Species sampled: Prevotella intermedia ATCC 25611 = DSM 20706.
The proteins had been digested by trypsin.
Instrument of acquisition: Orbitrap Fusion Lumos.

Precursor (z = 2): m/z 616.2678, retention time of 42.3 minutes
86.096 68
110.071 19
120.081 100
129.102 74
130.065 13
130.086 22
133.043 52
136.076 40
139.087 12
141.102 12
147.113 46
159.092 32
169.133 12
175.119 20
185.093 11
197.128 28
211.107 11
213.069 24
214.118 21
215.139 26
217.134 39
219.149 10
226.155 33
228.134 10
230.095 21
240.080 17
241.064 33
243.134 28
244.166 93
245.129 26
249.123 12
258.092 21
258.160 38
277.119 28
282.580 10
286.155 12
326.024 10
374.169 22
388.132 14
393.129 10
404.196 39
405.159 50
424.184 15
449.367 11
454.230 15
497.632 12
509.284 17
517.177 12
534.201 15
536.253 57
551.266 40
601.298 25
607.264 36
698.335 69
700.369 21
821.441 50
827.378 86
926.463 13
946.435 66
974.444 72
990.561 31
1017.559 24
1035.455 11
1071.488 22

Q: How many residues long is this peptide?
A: 9 residues.

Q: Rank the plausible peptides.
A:
1. C(+57.02)PFEFFC(+57.02)PK [firm, 99%]

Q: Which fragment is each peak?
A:
immonium F 120.081
y1-H2O 129.102
y1-NH3 130.086
a1 133.043
y1 147.113
internal PF-CO 217.134
y2-H2O 226.155
a2 230.095
b2-H2O 240.080
y2 244.166
internal PF 245.129
internal FE-CO 249.123
b2 258.092
internal FE 277.119
internal PFE 374.169
y3 404.196
b3 405.159
internal FEF 424.184
b4 534.201
y8++ 536.253
y4 551.266
parent-H2O++ 607.264
y5 698.335
y6 827.378
y7 974.444
y8 1071.488

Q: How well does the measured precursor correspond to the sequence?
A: The theoretical value, m/z 616.2674, yields a relative error of +0.7 ppm.

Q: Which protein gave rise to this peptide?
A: Endonuclease III (nth, A0A2M8TLX4), residues 200 to 208.